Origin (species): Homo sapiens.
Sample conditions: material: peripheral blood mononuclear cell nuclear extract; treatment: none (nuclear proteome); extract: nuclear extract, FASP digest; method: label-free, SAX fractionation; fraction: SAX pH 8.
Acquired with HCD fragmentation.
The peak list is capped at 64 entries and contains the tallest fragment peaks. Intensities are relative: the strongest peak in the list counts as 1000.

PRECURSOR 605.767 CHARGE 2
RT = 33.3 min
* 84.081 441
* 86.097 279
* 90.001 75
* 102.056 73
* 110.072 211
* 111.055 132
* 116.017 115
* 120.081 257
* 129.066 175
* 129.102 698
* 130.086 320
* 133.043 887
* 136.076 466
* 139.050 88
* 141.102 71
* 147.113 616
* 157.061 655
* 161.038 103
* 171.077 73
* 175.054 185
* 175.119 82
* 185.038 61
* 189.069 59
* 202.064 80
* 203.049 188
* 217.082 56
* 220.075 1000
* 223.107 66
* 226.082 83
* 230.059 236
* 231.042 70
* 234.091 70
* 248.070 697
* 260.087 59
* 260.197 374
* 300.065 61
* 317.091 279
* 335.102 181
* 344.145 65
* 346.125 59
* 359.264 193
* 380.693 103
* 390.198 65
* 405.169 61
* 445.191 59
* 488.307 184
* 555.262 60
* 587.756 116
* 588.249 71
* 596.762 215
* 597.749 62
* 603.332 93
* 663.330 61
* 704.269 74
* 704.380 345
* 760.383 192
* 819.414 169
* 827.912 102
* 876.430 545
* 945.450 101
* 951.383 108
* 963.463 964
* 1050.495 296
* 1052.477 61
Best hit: C[+57.0215]SSGDTDEVLK, 0.99
Calculated mass: 1209.5183 Da
Share of listed intensity explained: 68%
Cleavages seen: 10 of 10
Source protein: Protein phosphatase 1 regulatory subunit 12A (PPP1R12A, O14974)
Neutral mass: 1209.519 Da
Order taken from the database: none
Identified fragments: 220.075 = a2 | 963.463 = y9 | 133.043 = a1 | 129.102 = y1-H2O | 248.070 = b2 | 147.113 = y1 | 876.430 = y8 | 84.081 = immonium K-NH3 | 260.197 = y2 | 704.380 = y6 | 130.086 = y1-NH3 | 1050.495 = y10 | 86.097 = immonium L/I | 317.091 = b3-H2O | 230.059 = b2-H2O | 596.762 = precursor-H2O^2 | 359.264 = y3 | 488.307 = y4 | 335.102 = b3 | 819.414 = y7 | 945.450 = y9-H2O | 603.332 = y5 | 102.056 = immonium E | 344.145 = internal DEV | 260.087 = internal SGD | 445.191 = internal TDEV | 346.125 = internal TDE | 217.082 = internal DT